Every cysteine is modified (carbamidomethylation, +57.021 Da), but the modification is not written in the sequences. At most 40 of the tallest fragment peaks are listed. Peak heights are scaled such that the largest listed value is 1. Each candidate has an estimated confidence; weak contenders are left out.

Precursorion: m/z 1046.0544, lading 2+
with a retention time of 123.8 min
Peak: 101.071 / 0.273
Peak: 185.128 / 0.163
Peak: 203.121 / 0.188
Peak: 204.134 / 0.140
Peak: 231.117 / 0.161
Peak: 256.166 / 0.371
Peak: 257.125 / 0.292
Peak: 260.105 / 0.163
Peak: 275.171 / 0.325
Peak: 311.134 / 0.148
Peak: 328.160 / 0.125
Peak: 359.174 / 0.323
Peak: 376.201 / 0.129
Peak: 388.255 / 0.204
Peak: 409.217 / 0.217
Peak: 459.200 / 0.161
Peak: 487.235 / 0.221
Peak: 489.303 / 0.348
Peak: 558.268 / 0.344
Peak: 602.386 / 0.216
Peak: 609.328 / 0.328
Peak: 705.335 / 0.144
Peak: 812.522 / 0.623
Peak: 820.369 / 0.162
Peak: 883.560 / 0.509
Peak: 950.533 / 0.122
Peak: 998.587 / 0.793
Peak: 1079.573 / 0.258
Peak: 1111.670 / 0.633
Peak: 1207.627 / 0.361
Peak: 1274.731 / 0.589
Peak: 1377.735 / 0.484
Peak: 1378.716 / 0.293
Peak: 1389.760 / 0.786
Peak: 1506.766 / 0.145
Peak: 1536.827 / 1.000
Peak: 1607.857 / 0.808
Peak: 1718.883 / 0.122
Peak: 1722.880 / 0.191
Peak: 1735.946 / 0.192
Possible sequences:
1) LAALDTEGLQEELVSLAYR, 99%
Chemical formula: C92H151N23O32
Error: +2.2 ppm
Explained intensity: 22%
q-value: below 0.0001
Measured neutral mass: 2090.094 Da
Order not shown by the fragments: L1-A2, D5-T6, G8-L9, E12-V14, S15-L16, A17-R19
Peak annotations: 1377.735 [y12] | 256.166 [b3] | 1207.627 [y10] | 609.328 [y5] | 101.071 [immonium Q] | 1079.573 [y9] | 409.217 [y3] | 1722.880 [y15] | 185.128 [b2] | 1506.766 [y13] | 950.533 [y8]

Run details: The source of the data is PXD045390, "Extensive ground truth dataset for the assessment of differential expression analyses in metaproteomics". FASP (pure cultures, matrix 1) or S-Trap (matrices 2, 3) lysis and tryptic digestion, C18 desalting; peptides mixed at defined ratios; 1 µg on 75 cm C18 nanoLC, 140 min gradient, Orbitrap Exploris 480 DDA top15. The protease here was trypsin. Fragment spectra were generated by HCD and measured on Orbitrap Exploris 480.